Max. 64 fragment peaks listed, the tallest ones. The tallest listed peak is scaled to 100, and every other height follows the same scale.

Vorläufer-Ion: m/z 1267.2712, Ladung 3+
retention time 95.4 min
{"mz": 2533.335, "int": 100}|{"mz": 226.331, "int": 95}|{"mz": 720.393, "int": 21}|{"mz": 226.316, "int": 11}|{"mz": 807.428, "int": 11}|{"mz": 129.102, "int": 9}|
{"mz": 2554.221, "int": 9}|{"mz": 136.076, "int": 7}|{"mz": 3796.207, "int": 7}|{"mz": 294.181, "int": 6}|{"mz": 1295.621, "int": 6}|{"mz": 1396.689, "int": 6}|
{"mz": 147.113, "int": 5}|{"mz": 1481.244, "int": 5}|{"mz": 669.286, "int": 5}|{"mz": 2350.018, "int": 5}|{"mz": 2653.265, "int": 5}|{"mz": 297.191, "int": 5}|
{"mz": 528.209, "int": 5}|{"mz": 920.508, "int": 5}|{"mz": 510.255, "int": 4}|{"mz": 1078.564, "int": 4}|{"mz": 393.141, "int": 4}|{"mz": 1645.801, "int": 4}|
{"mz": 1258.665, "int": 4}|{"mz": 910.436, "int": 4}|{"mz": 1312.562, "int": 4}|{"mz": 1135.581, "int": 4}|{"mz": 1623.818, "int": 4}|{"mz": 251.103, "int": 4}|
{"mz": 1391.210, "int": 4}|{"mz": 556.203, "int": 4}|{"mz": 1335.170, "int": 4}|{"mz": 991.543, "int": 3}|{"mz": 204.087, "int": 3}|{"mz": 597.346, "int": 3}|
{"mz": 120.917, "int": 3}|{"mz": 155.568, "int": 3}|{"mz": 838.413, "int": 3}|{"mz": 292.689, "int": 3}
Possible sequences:
1. DYGGYLSTYILPAKGENQGQTFTC[Carbamidomethyl]GSALSPITDFK | 90%
Elemental formula: C170H255N41O56S; Precursor mass error: -4.5 ppm; Matched intensity: 32%; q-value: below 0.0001; Source protein: A-type potassium channel modulatory protein DPP6 (Dpp6, P46101); Residues: 706-740
Identified fragments:
ion	m/z
y6	720.393
y7	807.428
y1-18	129.102
y24	2554.221
immonium Y	136.076
y2	294.181
y12	1295.621
y13	1396.689
y1	147.113
b6	669.286
PAK internal	297.191
a5	528.209
y8	920.508
y4	510.255
y10	1078.564
b4	393.141
b31^2+	1645.801
a2	251.103
b5	556.203
y9	991.543

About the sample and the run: The sample is from Rattus norvegicus. Proteins were proteolysed with trypsin. Measurements were performed with Orbitrap Exploris 480 as the instrument.